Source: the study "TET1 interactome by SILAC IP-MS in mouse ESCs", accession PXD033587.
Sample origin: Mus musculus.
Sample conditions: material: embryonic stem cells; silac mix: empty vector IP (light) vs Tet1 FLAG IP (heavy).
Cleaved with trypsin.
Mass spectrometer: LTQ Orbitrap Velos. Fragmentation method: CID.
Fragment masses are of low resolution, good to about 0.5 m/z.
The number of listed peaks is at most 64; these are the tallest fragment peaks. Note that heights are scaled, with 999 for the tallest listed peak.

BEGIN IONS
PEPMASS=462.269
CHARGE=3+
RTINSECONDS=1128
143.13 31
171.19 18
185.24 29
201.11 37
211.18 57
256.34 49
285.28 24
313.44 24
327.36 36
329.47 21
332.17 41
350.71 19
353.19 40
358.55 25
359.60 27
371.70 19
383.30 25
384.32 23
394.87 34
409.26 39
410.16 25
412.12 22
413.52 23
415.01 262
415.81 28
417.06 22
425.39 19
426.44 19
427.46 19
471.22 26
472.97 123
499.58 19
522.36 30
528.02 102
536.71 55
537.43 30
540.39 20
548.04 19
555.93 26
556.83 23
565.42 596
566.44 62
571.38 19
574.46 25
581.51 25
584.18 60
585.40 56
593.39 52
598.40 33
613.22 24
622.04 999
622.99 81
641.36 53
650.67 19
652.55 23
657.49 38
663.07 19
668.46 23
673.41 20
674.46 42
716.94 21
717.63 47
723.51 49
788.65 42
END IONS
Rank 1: AALGQGVAPVHTQK[Label:13C(6)15N(2)], high, 99%
Modifications: a heavy SILAC label on K14; Formula: C54[13C]6H101N17[15N]2O18; Calculated mass: 1383.7714 Da; Intensity explained: 58%; Bond coverage: 6 of 13; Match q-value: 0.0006; Protein: Treacle protein (Tcof1, O08784); Protein's organism: Mus musculus; Measured neutral mass: 1383.785 Da
Matched peaks:
| m/z | ion |
|---|---|
| 143.13 | b2 |
| 256.34 | b3 |
| 313.44 | b4 |
| 415.01 | y12+++ |
| 472.97 | y9++ |
| 528.02 | y10-H2O++ |
| 565.42 | y11++ |
| 622.04 | y12++ |
| 668.46 | b8 |
| 717.63 | y6 |
| 788.65 | y7 |